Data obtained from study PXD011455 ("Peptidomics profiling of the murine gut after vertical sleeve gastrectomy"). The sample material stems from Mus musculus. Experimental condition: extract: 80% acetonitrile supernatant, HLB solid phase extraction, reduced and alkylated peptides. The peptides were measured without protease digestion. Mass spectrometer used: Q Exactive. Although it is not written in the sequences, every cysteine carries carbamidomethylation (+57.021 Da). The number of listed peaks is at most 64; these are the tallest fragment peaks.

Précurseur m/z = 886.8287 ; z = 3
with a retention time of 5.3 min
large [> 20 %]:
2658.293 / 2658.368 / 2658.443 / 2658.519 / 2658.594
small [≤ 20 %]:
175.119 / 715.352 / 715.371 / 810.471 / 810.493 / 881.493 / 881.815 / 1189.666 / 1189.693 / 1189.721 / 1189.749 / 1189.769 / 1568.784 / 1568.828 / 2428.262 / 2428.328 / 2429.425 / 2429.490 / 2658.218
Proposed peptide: TEHAKRKTVTAMDVVYALKRQGR
How sure: low, 60%
Next best: none
Precursor neutral mass: 2657.464 Da
What each peak is: 175.119 y1, 1189.721 y10, 1568.828 b14, 2428.328 y21